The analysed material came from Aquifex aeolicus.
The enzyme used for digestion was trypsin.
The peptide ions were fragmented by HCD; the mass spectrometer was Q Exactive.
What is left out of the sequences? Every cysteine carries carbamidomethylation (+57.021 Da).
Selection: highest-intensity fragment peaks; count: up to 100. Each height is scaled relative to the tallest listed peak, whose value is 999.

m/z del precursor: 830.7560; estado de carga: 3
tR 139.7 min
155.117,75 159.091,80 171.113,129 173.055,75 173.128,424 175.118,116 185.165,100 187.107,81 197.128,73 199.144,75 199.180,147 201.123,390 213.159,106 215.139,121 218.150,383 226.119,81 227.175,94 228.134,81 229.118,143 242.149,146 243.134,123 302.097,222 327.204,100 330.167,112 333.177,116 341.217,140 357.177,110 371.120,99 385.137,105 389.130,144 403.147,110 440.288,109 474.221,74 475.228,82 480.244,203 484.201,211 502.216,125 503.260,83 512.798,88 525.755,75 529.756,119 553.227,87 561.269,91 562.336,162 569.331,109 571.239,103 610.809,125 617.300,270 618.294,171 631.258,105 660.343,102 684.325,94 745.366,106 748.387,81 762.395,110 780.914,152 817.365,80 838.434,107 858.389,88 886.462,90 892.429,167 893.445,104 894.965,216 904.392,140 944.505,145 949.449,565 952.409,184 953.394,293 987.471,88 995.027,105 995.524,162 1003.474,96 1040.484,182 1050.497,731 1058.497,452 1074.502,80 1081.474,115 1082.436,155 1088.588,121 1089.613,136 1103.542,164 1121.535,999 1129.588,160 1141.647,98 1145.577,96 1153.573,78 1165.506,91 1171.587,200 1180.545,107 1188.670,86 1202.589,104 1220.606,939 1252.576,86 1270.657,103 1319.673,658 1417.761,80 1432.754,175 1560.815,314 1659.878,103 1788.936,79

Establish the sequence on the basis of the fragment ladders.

The 3+ precursor ion, m/z 830.7560, has neutral mass 2489.246 Da.

The y ions, taken from the C-terminus, build up from water plus a proton (19.018):
y2 218.150: +199.132 = a gap consistent with A + K
y3 333.177: +115.027 = D
y4 480.244: +147.067 = F
y5 617.300: +137.056 = H
y6 745.366: +128.066 = Q
y7 892.429: +147.063 = F
y8 949.449: +57.020 = G
y9 1050.497: +101.048 = T
y10 1121.535: +71.038 = A
y11 1220.606: +99.071 = V
y12 1319.673: +99.067 = V
y13 1432.754: +113.081 = L/I
y ion 1560.815: +128.061 = a gap consistent with Q, or A + G
y ion 1659.878: +99.063 = V
y ion 1788.936: +129.058 = E
Mass difference, last y ion to MH+: 701.32 = a gap of unknown composition

b series from the N-terminal end, starting value H+ (1.007):
b2 201.123: +200.116 = a gap consistent with L/I + S, or T + V
b ion 502.216: +301.093 = a gap consistent with D + W
b ion 987.471: +485.255 = a gap of unknown composition
b ion 1058.497: +71.026 = A
b ion 1171.587: +113.090 = L/I
b ion 1270.657: +99.070 = V

Across the two ladders, b 502.216 to the complement of y 1788.936: 200.11 = a gap consistent with L/I + S, or T + V
Across the two ladders, b 987.471 to the complement of y 1560.815: 57.03 = G

So far the sequence reads <200.116><301.093><200.11>EVGALVVATGFQHFD<199.132>, with masses in place of the unread parts. L stands for leucine or isoleucine, which have the same mass.

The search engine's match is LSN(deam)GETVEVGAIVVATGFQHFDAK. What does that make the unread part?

Gap 200.116 -> LS (200.116)
Gap 301.093 -> N(deam)GE (301.091)
Gap 200.11 -> TV (200.116)
Gap 199.132 -> AK (199.132)
Calculated mass 2489.244 Da; observed 2489.246 Da.

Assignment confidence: very likely
Annotation: {"218.150": "y2", "333.177": "y3", "480.244": "y4", "617.300": "y5", "745.366": "y6", "892.429": "y7", "949.449": "y8", "475.228": "y8²⁺", "1050.497": "y9", "525.755": "y9²⁺", "1121.535": "y10", "561.269": "y10²⁺", "1220.606": "y11", "610.809": "y11²⁺", "1319.673": "y12", "660.343": "y12²⁺", "1432.754": "y13", "1560.815": "y15", "780.914": "y15²⁺", "1659.878": "y16", "1788.936": "y17", "894.965": "y17²⁺", "944.505": "y18²⁺", "995.027": "y19²⁺", "1145.577": "y22²⁺", "201.123": "b2", "502.216": "b5", "987.471": "b10", "1058.497": "b11", "1171.587": "b12", "1270.657": "b13", "1103.542": "y10-H2O", "1202.589": "y11-H2O", "886.462": "y17-NH3²⁺", "484.201": "b5-H2O", "684.325": "b7-H2O", "1040.484": "b11-H2O", "1153.573": "b12-H2O", "173.128": "a2", "474.221": "a5", "171.113": "int(VA)", "173.055": "int(N(deam)G)", "185.165": "int(IV-CO)", "199.144": "int(VV)", "213.159": "int(IV)", "228.134": "int(VGA)", "229.118": "int(VE)", "242.149": "int(GAI)", "302.097": "int(N(deam)GE)", "330.167": "int(ETV)", "341.217": "int(VGAI)", "357.177": "int(EVGA)", "389.130": "int(SN(deam)GE)", "403.147": "int(N(deam)GET)", "995.524": "y19²⁺ 13C"}